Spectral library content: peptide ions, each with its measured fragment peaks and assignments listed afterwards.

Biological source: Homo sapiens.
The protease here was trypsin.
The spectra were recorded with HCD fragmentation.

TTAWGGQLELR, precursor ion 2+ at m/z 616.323
129.102 | 46; 130.086 | 160; 132.081 | 50;
136.075 | 40; 147.113 | 38; 157.097 | 71;
159.092 | 315 = W immonium; 170.060 | 39; 175.108 | 171 = a2;
175.119 | 127 = y1; 185.092 | 457 = b2-H2O; 187.086 | 74;
203.102 | 133 = b2; 207.112 | 52; 212.103 | 48;
230.128 | 101 = int AW-CO; 256.129 | 328 = b3-H2O; 258.123 | 76 = int AW;
274.139 | 39 = b3; 288.203 | 163 = y2; 350.134 | 32;
417.244 | 51 = y3; 471.245 | 45 = y8-NH3^2+; 530.329 | 63 = y4;
658.389 | 39 = y5; 715.409 | 201 = y6; 755.402 | 43 = y7-NH3;
772.430 | 999 = y7; 958.509 | 429 = y8; 1029.546 | 339 = y9
Certainty: high